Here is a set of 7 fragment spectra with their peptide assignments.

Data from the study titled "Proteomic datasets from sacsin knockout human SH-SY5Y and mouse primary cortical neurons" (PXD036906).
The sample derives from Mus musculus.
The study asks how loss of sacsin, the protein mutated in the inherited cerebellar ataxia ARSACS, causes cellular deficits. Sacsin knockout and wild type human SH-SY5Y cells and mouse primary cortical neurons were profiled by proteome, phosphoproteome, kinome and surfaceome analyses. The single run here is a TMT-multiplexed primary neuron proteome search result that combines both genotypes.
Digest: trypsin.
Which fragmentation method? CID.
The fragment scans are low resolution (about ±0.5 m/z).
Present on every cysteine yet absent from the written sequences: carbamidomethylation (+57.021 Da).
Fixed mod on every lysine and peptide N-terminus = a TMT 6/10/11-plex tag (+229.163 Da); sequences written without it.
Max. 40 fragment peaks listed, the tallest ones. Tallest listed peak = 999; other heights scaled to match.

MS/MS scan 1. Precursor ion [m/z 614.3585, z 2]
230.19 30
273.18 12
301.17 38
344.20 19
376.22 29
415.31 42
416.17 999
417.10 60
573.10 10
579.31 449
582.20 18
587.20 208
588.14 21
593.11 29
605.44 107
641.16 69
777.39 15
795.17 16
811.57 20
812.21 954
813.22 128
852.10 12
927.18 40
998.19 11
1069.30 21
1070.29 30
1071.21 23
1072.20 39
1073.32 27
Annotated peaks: 376.22 -> y_1+, 587.20 -> y_3+, 812.21 -> y_5+, 927.18 -> y_6+, 301.17 -> b_1+, 416.17 -> b_2+, 641.16 -> b_4+, 605.44 -> parent-H2O++, 417.10 -> b_2+ isotope, 588.14 -> y_3+ isotope, 813.22 -> y_5+ isotope
Top hit: ADPQPNK
Certainty: fairly confident

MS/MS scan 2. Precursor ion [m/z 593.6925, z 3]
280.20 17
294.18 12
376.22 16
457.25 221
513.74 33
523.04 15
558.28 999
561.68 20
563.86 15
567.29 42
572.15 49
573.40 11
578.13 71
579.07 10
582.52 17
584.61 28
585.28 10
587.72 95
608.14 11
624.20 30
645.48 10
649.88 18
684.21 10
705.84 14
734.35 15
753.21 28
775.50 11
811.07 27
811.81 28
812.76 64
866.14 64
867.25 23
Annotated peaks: 624.20 -> y_3+, 753.21 -> y_4+, 866.14 -> y_5+, 457.25 -> b_4++, 513.74 -> b_5++, 578.13 -> b_6++, 867.25 -> y_5+ isotope
Top hit: KPNDIETFK
Certainty: confident

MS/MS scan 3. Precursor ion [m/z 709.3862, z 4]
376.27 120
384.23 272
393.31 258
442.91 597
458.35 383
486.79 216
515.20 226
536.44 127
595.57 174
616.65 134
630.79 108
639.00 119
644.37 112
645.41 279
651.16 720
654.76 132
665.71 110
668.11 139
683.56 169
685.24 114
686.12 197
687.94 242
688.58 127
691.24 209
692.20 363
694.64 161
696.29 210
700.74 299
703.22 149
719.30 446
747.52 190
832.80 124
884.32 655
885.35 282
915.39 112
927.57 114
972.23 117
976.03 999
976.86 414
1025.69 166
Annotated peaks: 515.20 -> y_5+, 719.30 -> y_7+, 915.39 -> y_9+, 972.23 -> y_10+, 486.79 -> y_10++, 536.44 -> y_11++, 927.57 -> y_19++, 976.03 -> y_20++, 1025.69 -> y_21++, 686.12 -> b_6+, 884.32 -> b_8+, 442.91 -> b_8++ or b_3+, 458.35 -> y_4+ or y_9++, 885.35 -> b_8+ isotope
Top hit: AAAAATVVPPMVGGPPFVGPVGFGPADR
Certainty: fairly confident

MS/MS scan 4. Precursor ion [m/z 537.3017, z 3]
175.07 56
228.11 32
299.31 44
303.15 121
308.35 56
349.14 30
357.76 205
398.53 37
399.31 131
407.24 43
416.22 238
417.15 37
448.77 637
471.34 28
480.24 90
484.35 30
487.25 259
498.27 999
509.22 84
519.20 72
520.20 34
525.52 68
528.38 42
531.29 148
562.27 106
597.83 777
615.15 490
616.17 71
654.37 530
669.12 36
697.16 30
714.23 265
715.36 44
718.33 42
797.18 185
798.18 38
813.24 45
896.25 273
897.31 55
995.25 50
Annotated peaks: 175.07 -> y_1+, 303.15 -> y_2+, 416.22 -> y_3+, 487.25 -> y_4+, 615.15 -> y_5+, 714.23 -> y_6+, 357.76 -> y_6++, 813.24 -> y_7+, 407.24 -> y_7++, 471.34 -> y_8++, 669.12 -> b_3+, 797.18 -> b_4+, 896.25 -> b_5+, 448.77 -> b_5++, 995.25 -> b_6+, 498.27 -> b_6++, 562.27 -> b_7++, 597.83 -> b_8++, 654.37 -> b_9++, 718.33 -> b_10++, 531.29 -> parent-H2O+++, 417.15 -> y_3+ isotope, 616.17 -> y_5+ isotope, 715.36 -> y_6+ isotope, 798.18 -> b_4+ isotope, 897.31 -> b_5+ isotope
Top hit: FYEQVVQAIQR
Certainty: confident

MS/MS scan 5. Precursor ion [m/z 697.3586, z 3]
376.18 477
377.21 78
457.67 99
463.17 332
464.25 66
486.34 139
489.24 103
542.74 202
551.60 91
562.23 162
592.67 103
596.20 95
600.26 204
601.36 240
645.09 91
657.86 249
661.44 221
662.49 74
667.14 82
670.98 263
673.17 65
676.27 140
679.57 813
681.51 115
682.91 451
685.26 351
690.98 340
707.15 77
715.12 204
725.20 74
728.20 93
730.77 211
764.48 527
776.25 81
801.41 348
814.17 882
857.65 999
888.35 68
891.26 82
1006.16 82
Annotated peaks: 376.18 -> y_1+, 489.24 -> y_2+, 661.44 -> y_4+, 776.25 -> y_5+, 891.26 -> y_6+, 728.20 -> b_4+, 457.67 -> b_5++, 486.34 -> b_6++, 542.74 -> b_7++, 600.26 -> b_8++, 657.86 -> b_9++, 715.12 -> b_10++, 801.41 -> b_12++, 857.65 -> b_13++, 377.21 -> y_1+ isotope, 662.49 -> y_4+ isotope
Top hit: VDHFWGLDDDGDLK
Certainty: confident

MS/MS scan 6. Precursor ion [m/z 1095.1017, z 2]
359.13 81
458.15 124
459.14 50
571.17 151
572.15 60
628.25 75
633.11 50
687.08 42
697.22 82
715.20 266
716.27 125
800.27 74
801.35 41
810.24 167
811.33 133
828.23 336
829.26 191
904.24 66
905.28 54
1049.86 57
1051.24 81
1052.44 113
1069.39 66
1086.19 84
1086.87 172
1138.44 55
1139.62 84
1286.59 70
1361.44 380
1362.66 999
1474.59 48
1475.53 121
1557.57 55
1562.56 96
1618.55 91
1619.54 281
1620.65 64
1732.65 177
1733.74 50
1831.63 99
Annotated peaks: 633.11 -> y_5+, 904.24 -> y_8+, 1051.24 -> y_9+, 1361.44 -> y_12+, 1474.59 -> y_13+, 1618.55 -> y_15+, 359.13 -> b_1+, 458.15 -> b_2+, 571.17 -> b_3+, 628.25 -> b_4+, 715.20 -> b_5+, 828.23 -> b_6+, 1138.44 -> b_9+, 697.22 -> b_5-H2O+, 810.24 -> b_6-H2O+, 687.08 -> a_5+, 1086.19 -> parent-H2O++, 1086.87 -> parent-NH3++, 459.14 -> b_2+ isotope, 572.15 -> b_3+ isotope, 716.27 -> b_5+ isotope, 829.26 -> b_6+ isotope
Top hit: EVLGSLPNVFSALCLNAR
Certainty: confident

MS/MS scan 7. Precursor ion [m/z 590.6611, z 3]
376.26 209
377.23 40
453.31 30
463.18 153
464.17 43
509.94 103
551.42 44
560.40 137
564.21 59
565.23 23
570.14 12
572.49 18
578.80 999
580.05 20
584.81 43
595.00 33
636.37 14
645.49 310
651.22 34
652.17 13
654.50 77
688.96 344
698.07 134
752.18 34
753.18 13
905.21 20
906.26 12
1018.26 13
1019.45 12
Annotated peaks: 376.26 -> y_1+, 463.18 -> y_2+, 564.21 -> y_3+, 651.22 -> y_4+, 752.18 -> y_5+, 905.21 -> b_7+, 453.31 -> b_7++, 509.94 -> b_8++, 560.40 -> b_9++, 654.50 -> b_11++, 698.07 -> b_12++, 645.49 -> b_11-H2O++, 688.96 -> b_12-H2O++, 584.81 -> parent-H2O+++, 377.23 -> y_1+ isotope, 464.17 -> y_2+ isotope, 565.23 -> y_3+ isotope, 652.17 -> y_4+ isotope, 753.18 -> y_5+ isotope, 906.26 -> b_7+ isotope
Top hit: GGDLFDAITSTSK
Certainty: fairly confident
Not ruled out: GGDLFDAITSSTK (doubtful)
Different peptides fit this precursor.